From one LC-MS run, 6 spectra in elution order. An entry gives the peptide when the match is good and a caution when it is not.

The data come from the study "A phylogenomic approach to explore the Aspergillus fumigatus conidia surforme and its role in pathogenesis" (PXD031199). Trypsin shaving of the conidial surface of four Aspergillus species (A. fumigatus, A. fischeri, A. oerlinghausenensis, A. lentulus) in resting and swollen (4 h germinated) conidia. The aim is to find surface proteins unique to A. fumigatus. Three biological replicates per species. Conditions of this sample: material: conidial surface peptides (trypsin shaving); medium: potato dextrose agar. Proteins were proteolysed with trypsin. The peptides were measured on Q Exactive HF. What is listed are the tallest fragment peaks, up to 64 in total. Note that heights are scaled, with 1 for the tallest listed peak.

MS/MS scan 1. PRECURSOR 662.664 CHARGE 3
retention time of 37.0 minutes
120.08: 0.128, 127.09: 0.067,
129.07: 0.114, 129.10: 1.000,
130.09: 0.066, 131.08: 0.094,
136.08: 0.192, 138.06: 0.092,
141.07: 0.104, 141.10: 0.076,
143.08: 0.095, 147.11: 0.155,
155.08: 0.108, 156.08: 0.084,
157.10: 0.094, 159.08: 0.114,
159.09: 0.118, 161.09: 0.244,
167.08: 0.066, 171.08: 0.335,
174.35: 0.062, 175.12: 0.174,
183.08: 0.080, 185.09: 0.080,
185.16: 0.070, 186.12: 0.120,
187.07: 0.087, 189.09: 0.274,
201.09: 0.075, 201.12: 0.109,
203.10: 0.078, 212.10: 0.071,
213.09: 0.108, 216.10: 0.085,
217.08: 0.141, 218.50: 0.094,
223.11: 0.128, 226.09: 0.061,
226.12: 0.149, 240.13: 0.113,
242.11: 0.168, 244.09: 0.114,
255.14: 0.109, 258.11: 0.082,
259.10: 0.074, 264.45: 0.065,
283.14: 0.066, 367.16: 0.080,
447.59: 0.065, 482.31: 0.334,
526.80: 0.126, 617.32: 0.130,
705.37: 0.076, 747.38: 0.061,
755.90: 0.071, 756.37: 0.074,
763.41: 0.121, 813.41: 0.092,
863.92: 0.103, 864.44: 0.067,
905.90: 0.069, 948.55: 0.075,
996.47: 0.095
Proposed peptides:
1. TSATDTEVESPTREPLPR | highly likely
Labelled peaks: {"a2": 161.09, "b2-H2O": 171.08, "y1": 175.12, "b2": 189.09, "b3-H2O": 242.11, "y2-NH3": 255.14, "y4": 482.31, "y9^2": 526.80, "y12^2": 705.37, "y13-NH3^2": 747.38, "y13^2": 755.90, "y14^2": 813.41, "y15^2": 863.92}

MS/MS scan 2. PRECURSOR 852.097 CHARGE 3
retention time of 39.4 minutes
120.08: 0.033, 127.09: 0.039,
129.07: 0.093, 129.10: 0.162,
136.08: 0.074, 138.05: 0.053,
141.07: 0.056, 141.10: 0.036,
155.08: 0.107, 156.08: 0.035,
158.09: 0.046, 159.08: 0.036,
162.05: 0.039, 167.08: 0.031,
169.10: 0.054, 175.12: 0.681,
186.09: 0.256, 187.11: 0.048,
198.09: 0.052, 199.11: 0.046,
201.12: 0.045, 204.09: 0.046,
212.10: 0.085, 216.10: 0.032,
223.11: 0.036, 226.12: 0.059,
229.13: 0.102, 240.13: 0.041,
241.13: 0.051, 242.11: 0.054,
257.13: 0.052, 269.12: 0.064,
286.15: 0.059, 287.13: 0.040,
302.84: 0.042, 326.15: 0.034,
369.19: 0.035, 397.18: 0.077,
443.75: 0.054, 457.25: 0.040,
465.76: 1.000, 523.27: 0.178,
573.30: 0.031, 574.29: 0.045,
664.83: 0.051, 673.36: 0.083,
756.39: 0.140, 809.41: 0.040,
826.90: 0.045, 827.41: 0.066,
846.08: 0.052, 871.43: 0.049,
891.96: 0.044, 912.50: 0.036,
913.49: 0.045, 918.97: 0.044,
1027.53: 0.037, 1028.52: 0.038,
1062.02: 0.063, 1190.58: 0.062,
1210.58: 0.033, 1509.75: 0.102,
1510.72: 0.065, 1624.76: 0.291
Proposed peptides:
1. GAGAGTGQTALGAGRPADDTRVNLGDR | highly likely
Labelled peaks: {"b2": 129.07, "GT-H2O internal": 141.07, "PA-CO internal": 141.10, "a3": 158.09, "GT internal": 159.08, "PA internal": 169.10, "y1": 175.12, "b3": 186.09, "GTG-H2O internal": 198.09, "GTG internal": 216.10, "a4": 229.13, "b4": 257.13, "TGQ-H2O internal": 269.12, "TGQ internal": 287.13, "b6-H2O": 397.18, "y8-NH3^2": 457.25, "y8^2": 465.76, "y9^2": 523.27, "y5": 574.29, "y12^2": 664.83, "y6": 673.36, "y25^3": 809.41, "y16-NH3^2": 826.90, "y16-NH3^2 iso1": 827.41, "p-H2O^3": 846.08, "y17^2": 891.96, "y8-H2O": 912.50, "y8-NH3": 913.49, "y18-NH3^2": 918.97, "y9-H2O": 1027.53, "y9-NH3": 1028.52, "y21-NH3^2": 1062.02, "b26^2": 1190.58, "b18": 1509.75, "b19": 1624.76}

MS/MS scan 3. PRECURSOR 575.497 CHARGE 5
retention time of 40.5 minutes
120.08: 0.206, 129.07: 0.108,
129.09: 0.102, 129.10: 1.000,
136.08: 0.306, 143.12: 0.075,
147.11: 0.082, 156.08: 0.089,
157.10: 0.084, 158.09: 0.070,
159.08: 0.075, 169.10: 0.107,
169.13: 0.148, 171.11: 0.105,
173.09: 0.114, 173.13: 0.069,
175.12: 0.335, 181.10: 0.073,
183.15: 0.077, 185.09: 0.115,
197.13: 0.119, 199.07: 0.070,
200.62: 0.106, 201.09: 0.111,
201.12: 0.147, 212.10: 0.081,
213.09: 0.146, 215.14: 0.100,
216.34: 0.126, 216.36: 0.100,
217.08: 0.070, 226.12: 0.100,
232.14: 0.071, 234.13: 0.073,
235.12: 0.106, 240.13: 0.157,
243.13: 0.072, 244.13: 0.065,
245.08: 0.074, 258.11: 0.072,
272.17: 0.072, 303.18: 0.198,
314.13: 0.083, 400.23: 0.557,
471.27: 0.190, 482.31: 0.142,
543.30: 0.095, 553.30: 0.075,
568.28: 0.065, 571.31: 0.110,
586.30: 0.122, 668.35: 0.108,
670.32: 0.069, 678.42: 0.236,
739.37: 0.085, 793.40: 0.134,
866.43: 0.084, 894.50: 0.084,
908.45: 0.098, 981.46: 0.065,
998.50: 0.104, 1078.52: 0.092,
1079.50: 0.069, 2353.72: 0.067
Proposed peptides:
1. KEAEIPPERETVGPDVKPSEVDAPAGR | highly likely
Labelled peaks: {"y1-NH3": 158.09, "y1": 175.12, "y4^2": 200.62, "PAG internal": 226.12, "y2": 232.14, "b2-H2O": 240.13, "y3": 303.18, "PSE internal": 314.13, "y4": 400.23, "y5": 471.27, "b5-H2O": 553.30, "y6-H2O": 568.28, "b5": 571.31, "y6": 586.30, "y15-NH3^2": 739.37, "y10-NH3": 981.46, "y10": 998.50}

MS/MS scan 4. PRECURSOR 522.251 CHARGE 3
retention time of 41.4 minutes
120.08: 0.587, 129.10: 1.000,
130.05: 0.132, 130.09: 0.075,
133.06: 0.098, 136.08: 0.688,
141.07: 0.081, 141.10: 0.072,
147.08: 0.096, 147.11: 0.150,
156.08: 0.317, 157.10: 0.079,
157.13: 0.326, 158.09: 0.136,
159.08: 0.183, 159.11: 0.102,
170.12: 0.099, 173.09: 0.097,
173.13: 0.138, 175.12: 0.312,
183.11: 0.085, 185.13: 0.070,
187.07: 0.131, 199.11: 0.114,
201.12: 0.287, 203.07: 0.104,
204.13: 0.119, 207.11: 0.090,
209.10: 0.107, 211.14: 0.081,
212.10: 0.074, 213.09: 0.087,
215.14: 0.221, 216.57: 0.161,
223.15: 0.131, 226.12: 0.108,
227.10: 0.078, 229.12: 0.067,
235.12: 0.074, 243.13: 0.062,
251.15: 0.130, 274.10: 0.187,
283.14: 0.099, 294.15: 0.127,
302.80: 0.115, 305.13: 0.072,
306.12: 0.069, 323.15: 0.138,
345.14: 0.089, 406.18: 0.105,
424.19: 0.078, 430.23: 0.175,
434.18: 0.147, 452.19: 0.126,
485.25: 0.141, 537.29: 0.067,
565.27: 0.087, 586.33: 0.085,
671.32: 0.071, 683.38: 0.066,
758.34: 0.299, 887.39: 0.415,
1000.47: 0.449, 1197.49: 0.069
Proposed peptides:
1. IENAHIESGEFYR | almost certain
Labelled peaks: {"F immonium": 120.08, "Y immonium": 136.08, "y1-NH3": 158.09, "y1": 175.12, "a2": 215.14, "b2": 243.13, "ESG internal": 274.10, "b5^2": 283.14, "NAH internal": 323.15, "ENAH internal": 452.19, "y3": 485.25, "b5": 565.27, "y5": 671.32, "y6": 758.34, "y7": 887.39, "y8": 1000.47}

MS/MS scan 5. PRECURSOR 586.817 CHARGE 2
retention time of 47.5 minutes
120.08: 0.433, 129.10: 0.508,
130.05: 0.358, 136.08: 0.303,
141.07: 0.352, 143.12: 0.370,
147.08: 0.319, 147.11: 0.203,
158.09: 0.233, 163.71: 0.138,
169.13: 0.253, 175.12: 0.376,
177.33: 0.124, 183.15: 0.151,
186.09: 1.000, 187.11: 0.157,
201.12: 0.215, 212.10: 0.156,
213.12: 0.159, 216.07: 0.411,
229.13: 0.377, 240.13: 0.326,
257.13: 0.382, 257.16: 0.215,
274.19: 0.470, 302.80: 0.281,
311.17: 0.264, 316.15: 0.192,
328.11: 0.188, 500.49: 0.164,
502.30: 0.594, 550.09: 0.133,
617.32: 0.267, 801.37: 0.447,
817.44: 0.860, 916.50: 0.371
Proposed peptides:
1. GGAAVSLDVEVR | more likely than not
2. GGAAVSIDVEVR | less likely
Mass alone cannot separate the I and L versions.
Labelled peaks, taking the likeliest candidate: {"a3": 158.09, "y1": 175.12, "b3": 186.09, "VS internal": 187.11, "SL internal": 201.12, "a4": 229.13, "b4": 257.13, "y2-NH3": 257.16, "y2": 274.19, "SLD internal": 316.15, "y4": 502.30, "y5": 617.32, "y7": 817.44, "y8": 916.50}

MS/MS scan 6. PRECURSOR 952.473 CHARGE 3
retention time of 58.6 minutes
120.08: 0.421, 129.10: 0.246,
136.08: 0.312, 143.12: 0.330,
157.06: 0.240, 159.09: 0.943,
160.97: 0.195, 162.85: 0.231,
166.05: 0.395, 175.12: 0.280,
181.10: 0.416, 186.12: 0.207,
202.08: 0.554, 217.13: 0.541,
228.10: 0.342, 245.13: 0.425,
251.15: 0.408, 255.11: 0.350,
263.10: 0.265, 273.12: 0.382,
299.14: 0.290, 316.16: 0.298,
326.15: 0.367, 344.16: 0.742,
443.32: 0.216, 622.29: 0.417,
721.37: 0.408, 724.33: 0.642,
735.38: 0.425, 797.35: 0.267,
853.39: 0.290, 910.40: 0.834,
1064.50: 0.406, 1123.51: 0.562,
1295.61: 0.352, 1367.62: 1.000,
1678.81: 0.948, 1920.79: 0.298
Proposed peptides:
1. SGGAAVNDAALHIPTLPFGGVGESGNGAYR | highly likely
Labelled peaks: {"F immonium": 120.08, "Y immonium": 136.08, "y1": 175.12, "b3": 202.08, "PF-CO internal": 217.13, "PF internal": 245.13, "LH internal": 251.15, "b4-H2O": 255.11, "b4": 273.12, "a5": 316.16, "b5-H2O": 326.15, "b5": 344.16, "y7": 724.33, "b10-NH3": 797.35, "y8": 853.39, "y9": 910.40, "b12": 1064.50, "y12": 1123.51, "y14": 1367.62, "y17": 1678.81}